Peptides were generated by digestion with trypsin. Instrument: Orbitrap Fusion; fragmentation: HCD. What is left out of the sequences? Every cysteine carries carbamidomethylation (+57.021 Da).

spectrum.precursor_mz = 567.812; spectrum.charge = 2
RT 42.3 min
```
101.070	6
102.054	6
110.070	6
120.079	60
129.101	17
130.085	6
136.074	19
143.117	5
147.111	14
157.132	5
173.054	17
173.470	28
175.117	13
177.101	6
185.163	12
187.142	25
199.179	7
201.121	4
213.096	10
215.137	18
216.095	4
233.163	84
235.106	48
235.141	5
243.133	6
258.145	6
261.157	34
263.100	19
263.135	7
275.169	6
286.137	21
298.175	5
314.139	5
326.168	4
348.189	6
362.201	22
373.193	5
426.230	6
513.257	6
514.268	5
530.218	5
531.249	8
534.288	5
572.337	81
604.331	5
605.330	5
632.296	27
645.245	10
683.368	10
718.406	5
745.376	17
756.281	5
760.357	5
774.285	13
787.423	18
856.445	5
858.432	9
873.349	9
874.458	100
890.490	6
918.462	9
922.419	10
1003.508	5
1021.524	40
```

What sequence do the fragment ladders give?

With a charge of 2+, the precursor at m/z 567.812 amounts to 1133.609 Da as a neutral molecule.

y series, C-terminal end first, starting from the mass of water plus a proton (19.018):
y1 147.111: +128.093 = K
y2 275.169: +128.058 = Q
y3 362.201: +87.032 = S
y5 572.337: +210.136 = a gap that may be L/I + P (this step gives no order)
y7 787.423: +215.086 = a gap that may be N + T, or Q + S (this step gives no order)
y8 874.458: +87.035 = S
y9 1021.524: +147.066 = F
From the last y ion to the intact peptide (MH+): 113.09 = L/I

In the b series, reading runs from the N-terminus and begins at a proton (1.007):
b2 261.157: +260.150 = a gap that may be F + L/I (this step gives no order)
b3 348.189: +87.032 = S

What the steps support is LFS<215.086><210.136>SQK; they leave the rest open. I and L are not distinguished.

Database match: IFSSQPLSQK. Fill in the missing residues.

SQ accounts for the 215.086 gap (calc. 215.091).
PL accounts for the 210.136 gap (calc. 210.137).
The peptide's calculated mass is 1133.608 Da.

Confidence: 0.99
Annotated peaks:
101.070	imm Q
120.079	imm F
129.101	y1-H2O
130.085	y1-NH3
147.111	y1
201.121	int(LS)
216.095	int(SQ)
233.163	a2
235.106	int(FS)
258.145	y2-NH3
261.157	b2
275.169	y2
298.175	int(PLS)
348.189	b3
362.201	y3
426.230	int(SQPL)
572.337	y5
683.368	y6-NH3
787.423	y7
856.445	y8-H2O
874.458	y8
1003.508	y9-H2O
1021.524	y9